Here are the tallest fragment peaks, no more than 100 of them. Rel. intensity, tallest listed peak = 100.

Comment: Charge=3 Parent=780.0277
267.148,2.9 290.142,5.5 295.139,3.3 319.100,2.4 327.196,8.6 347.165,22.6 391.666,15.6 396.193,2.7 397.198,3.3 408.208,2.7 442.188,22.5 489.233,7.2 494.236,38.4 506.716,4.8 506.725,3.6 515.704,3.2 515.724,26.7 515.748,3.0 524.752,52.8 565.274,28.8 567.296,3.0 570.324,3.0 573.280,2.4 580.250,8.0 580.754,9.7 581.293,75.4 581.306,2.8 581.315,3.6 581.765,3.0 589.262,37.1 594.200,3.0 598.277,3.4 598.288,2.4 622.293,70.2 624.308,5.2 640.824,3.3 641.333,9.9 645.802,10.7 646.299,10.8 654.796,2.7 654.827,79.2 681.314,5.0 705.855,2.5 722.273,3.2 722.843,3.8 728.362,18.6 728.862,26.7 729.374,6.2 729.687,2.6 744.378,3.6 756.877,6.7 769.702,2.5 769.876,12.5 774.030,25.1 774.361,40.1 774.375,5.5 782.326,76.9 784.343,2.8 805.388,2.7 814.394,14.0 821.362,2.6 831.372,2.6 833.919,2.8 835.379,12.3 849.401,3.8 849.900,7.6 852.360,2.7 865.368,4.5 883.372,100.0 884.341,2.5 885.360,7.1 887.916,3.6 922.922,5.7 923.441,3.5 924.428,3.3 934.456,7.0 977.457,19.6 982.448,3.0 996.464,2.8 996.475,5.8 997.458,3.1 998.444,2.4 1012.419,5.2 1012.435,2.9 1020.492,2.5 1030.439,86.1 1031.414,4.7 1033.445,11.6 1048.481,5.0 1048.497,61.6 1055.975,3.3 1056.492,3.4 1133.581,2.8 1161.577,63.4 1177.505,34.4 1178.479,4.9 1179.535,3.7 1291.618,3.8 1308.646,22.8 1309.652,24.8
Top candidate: NLVKDDEYALFFTC(cam)GAFGDR (99%)
Mods: carbamidomethylation on C14
Elemental formula: C105H152N26O33S
Calculated monoisotopic mass: 2337.0736 Da
Precursor error: -5.3 ppm
Explained intensity: 84%
Cleavages seen: 14 of 19
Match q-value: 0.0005
From protein: 2-aminoethylphosphonate--pyruvate transaminase (NEF87_002045, A0ABY6HQH5)
Protein's organism: Candidatus Lokiarchaeum
Measured neutral mass: 2337.061 Da
Stretches of unproven order: N1-L2, V3-D5, D6-E7, D19-R20
Explained peaks:
290.142 y2
347.165 y3
494.236 y4
565.274 y5
622.293 y6
782.326 y7
391.666 y7++
883.372 y8
442.188 y8++
1030.439 y9
515.724 y9++
1177.505 y10
589.262 y10++
645.802 y11++
681.314 y12++
1055.975 y18++
570.324 b5
814.394 b7
977.457 b8
489.233 b8++
1048.497 b9
524.752 b9++
1161.577 b10
581.293 b10++
1308.646 b11
654.827 b11++
728.362 b12++
922.922 b16++
996.464 b17++
865.368 y8-H2O
1012.435 y9-H2O
506.716 y9-H2O++
580.250 y10-H2O++
515.748 b9-H2O++
1291.618 b11-NH3
769.876 b13-H2O++
849.900 b14-H2O++
1020.492 a9
1133.581 a10
774.030 prec-H2O+++
774.361 prec-NH3+++
396.193 int(FFT)
580.754 y10-H2O++ isotope
646.299 y11++ isotope
728.862 b12++ isotope
1309.652 b11 isotope

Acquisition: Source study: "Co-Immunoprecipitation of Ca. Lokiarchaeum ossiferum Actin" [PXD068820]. Derived from Candidatus Lokiarchaeum ossiferum. The sample: material: formaldehyde-crosslinked cell lysate; treatment: IgG beads (control); extract: immunoprecipitation, on-bead digest. The proteins were cleaved with trypsin. The peptides were measured on timsTOF HT.